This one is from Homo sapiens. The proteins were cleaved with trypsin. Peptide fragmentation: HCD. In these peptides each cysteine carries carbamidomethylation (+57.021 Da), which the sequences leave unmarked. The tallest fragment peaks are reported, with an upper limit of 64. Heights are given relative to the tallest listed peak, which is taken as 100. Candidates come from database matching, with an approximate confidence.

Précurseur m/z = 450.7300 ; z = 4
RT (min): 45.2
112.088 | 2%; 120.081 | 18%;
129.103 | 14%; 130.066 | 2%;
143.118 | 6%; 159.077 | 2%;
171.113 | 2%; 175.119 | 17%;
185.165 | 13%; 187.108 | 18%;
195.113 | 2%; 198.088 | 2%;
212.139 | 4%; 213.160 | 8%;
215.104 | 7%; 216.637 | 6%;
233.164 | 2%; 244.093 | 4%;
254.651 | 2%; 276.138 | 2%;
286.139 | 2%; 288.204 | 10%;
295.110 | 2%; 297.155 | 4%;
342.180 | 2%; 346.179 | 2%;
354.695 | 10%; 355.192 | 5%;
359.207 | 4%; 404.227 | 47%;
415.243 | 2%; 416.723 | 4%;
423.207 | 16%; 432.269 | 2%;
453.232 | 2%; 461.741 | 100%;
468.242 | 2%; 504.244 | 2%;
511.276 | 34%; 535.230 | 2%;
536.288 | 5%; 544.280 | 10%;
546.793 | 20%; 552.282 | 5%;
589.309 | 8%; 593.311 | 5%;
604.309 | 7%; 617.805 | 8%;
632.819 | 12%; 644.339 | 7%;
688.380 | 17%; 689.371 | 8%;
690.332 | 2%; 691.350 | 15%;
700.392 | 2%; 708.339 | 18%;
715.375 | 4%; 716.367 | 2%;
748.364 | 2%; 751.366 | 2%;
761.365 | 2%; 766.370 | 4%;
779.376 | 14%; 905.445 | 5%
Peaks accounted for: y1 +R (175.119), y3 +TR (432.269), y3++ (216.637), y5++ +FE (354.695), y6++ +V (404.227), y7++ +D (461.741), y8++ +V (511.276), y9++ +A (546.793), y10++ +D (604.309), y11++ +G (632.819), b2 +KM[+15.9949] (276.138), b3 +F (423.207), b4 +L (536.288), b5 +G (593.311), b6 +D (708.339), b7 +A (779.376), y3-NH3 (415.243), y4-NH3 (544.280), y5-NH3 (691.350), y5-NH3++ (346.179), y7-NH3 (905.445), y7-NH3++ (453.232), b2-CH4SO (212.139), b3-CH4SO (359.207), b6-CH4SO (644.339), b6-H2O (690.332), b7-CH4SO (715.375), b7-H2O (761.365), internal LG-CO (143.118), internal LG (171.113), internal VD-CO (187.108), internal VD (215.104), internal GDA (244.093), internal LGD (286.139), internal M[+15.9949]F (295.110), Imm-R-NH3 (112.088), Imm-F (120.081)
Best hit: KM[+15.9949]FLGDAVDVFETRR 0.90
Mods: oxidation on M2 | Formula: C79H126N22O24S | Error: -7.0 ppm | Cleavages seen: 11 of 14 | Protein: Nucleoporin p58/p45 (NUP58, Q9BVL2) | Organism: Homo sapiens | Order not shown by the fragments: K1-M2, F11-E12, T13-R14